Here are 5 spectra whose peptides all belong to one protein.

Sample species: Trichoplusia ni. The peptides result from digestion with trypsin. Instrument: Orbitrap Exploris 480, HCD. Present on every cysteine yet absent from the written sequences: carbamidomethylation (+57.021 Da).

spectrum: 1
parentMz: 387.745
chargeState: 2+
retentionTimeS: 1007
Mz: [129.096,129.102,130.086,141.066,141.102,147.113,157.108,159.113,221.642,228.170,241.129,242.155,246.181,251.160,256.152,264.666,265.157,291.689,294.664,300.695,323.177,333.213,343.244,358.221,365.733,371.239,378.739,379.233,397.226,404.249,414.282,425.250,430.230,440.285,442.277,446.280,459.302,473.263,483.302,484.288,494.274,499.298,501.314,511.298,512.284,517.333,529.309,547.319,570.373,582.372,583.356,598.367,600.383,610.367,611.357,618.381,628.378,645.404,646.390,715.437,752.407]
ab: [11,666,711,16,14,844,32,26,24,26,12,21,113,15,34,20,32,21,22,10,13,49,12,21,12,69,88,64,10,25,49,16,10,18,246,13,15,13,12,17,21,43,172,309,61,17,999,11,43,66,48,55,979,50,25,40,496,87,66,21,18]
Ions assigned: b5 at 529.309, a6 at 600.383, y1 at 147.113, y1-NH3 at 130.086, y1-H2O at 129.102, b6 at 628.378, b5-H2O at 511.298, b4 at 442.277, a5 at 501.314, y2 at 246.181, p-H2O(2+) at 378.739, b3 at 371.239, p-NH3(2+) at 379.233, b5-NH3 at 512.284, b6-H2O at 610.367, a4 at 414.282, y3 at 333.213, y6 at 618.381, b5-H2O(2+) at 256.152, b5(2+) at 265.157, y2-H2O at 228.170, b6-NH3 at 611.357, y4 at 404.249, b4(2+) at 221.642, y5 at 517.333, b4-NH3 at 425.250, b2-NH3 at 241.129, a3 at 343.244
Candidates, best first:
1. RTIASVK: 85%
2. RTLASVK: 15%

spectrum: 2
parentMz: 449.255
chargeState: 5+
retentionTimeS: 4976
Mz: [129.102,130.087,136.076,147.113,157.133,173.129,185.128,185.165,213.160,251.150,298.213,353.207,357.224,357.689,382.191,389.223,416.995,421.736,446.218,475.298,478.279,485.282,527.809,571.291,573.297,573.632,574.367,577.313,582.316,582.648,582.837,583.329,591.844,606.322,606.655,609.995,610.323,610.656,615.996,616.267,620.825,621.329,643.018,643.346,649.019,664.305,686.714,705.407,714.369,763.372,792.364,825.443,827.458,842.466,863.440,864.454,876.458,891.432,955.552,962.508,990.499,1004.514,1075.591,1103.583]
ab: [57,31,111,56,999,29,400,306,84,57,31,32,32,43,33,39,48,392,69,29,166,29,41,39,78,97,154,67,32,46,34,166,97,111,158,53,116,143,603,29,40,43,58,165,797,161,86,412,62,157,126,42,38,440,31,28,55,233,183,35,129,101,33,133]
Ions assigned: a2 at 157.133, y16(3+) at 649.019, y15(3+) at 615.996, y7 at 842.466, y6 at 705.407, b2 at 185.128, y7(2+) at 421.736, LV-CO internal at 185.165, y8 at 955.552, y8(2+) at 478.279, y10-NH3(2+) at 583.329, y5 at 574.367, imm(Y) at 136.076, y10(2+) at 591.844, y17(3+) at 686.714, LV internal at 213.160, y1-H2O at 129.102, LH internal at 251.150, y1 at 147.113, y14(3+) 13C at 582.648, y7-NH3 at 825.443, y9(2+) at 527.809, y10-H2O(2+) at 582.837, LHM internal at 382.191, y14(3+) at 582.316, VTR internal at 357.224, y6(2+) at 353.207, y1-NH3 at 130.087, b3 at 298.213, VTRQ internal at 485.282, y4 at 475.298, y14-NH3(2+) at 864.454
Candidates, best first:
1. LALVTRQYDQVLHMVRTAK: 99%

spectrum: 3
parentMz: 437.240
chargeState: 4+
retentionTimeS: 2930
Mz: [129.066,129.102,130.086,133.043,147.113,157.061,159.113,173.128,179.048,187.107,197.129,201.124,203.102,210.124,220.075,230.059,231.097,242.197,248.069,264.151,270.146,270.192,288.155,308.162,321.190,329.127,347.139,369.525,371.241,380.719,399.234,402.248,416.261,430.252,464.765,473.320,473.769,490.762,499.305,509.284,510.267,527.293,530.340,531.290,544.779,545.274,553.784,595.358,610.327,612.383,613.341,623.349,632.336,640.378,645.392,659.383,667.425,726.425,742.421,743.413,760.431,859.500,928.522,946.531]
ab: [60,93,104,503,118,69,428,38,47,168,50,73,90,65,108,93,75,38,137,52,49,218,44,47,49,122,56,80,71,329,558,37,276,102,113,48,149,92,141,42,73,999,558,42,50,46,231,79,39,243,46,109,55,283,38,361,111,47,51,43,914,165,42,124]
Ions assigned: b4 at 527.293, y7 at 760.431, b3 at 399.234, y5 at 530.340, imm(C(cam)) at 133.043, SV-CO internal at 159.113, y6 at 659.383, y7(2+) at 380.719, b5 at 640.378, a5 at 612.383, y10(2+) at 553.784, b2 at 270.192, SV internal at 187.107, y8 at 859.500, y9(2+) at 473.769, CS internal at 248.069, y9 at 946.531, CSV-H2O internal at 329.127, y1 at 147.113, y9-H2O(2+) at 464.765, b5-NH3 at 623.349, CS-CO internal at 220.075, y1-NH3 at 130.086, y8(2+) at 430.252, CS-H2O internal at 230.059, y1-H2O at 129.102, TE-CO internal at 203.102, y10(3+) at 369.525, TE internal at 231.097, VT internal at 201.124, b4-NH3 at 510.267, a3 at 371.241, GA internal at 129.066, CSV internal at 347.139, b4(2+) at 264.151, y7-H2O at 742.421, y10-H2O(2+) at 544.779, SVT-H2O internal at 270.146, y6-H2O(2+) at 321.190, y4 at 473.320, y10-NH3(2+) at 545.274, SVT internal at 288.155, y9-H2O at 928.522, b4-H2O at 509.284, y11(2+) at 610.327, a2 at 242.197, VT-CO internal at 173.128
Candidates, best first:
1. RLEQLCSVTEGARVK: 99%

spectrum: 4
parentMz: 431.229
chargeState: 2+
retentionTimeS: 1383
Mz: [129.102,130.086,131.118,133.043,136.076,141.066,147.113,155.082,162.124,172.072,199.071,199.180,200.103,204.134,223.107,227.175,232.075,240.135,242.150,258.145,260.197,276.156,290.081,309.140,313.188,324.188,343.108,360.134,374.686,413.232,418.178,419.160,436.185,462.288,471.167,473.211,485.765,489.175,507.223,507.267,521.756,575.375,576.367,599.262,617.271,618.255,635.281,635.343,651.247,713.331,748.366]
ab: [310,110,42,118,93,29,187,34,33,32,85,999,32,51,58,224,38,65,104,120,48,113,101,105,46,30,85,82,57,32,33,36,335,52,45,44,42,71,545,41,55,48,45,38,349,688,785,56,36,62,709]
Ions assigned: a2 at 199.180, y5 at 635.281, y6 at 748.366, y5-NH3 at 618.255, y4 at 507.223, y5-H2O at 617.271, y3 at 436.185, y1-H2O at 129.102, b2 at 227.175, y1 at 147.113, y2-H2O at 258.145, imm(C(cam)) at 133.043, y2 at 276.156, y1-NH3 at 130.086, y5-H2O(2+) at 309.140, LQ internal at 242.150, CE internal at 290.081, QAC internal at 360.134, QACE internal at 489.175, y6(2+) at 374.686, LQA internal at 313.188, AC internal at 232.075, y3-NH3 at 419.160, y3-H2O at 418.178, QA internal at 200.103
Candidates, best first:
1. ILQACEK: 99%

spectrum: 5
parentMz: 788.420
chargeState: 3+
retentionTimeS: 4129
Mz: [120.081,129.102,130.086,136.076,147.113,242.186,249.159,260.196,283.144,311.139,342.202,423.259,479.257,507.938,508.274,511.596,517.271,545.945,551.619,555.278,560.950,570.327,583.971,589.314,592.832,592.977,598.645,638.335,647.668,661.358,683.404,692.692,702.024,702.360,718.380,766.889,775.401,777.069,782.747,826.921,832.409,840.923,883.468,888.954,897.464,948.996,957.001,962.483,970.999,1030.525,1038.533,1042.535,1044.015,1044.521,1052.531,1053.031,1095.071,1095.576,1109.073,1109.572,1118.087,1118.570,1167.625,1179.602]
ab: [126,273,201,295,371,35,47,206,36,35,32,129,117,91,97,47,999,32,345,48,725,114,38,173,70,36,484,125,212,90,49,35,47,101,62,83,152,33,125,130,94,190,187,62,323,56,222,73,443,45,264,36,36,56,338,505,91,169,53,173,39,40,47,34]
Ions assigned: y17-NH3(2+) at 1053.031, b16(2+) at 970.999, y1 at 147.113, b17(2+) at 1052.531, b15(2+) at 897.464, imm(Y) at 136.076, y1-H2O at 129.102, y2 at 260.196, y1-NH3 at 130.086, b14(2+) at 840.923, b13(2+) at 775.401, y3 at 423.259, imm(F) at 120.081, p-NH3(3+) at 782.747, y4 at 570.327, b14-NH3(2+) at 832.409, b11(2+) at 661.358, b13-NH3(2+) at 766.889, b16-NH3(2+) at 962.483, b10(2+) at 592.832, b15-NH3(2+) at 888.954, b12(2+) at 718.380, b17-NH3(2+) 13C at 1044.521, b18(2+) at 1109.073, b10-NH3 at 1167.625, y8 at 1042.535, b17-NH3(2+) at 1044.015, FY-CO internal at 283.144, y2-H2O at 242.186, FY internal at 311.139, y9 at 1179.602, b5(2+) at 342.202
Candidates, best first:
1. LQRERPAYAVHNNMLFYIK: 99%

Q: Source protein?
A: Coatomer subunit alpha (LOC113495443, A0A7E5VNQ1).

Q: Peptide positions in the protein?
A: LQRERPAYAVHNNMLFYIK (326-344), RTIASVK (486-492), RLEQLCSVTEGARVK (522-536), LALVTRQYDQVLHMVRTAK (613-631), ILQACEK (1157-1163).

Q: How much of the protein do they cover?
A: The coverage comes to 67 of 1238 residues, or 5%.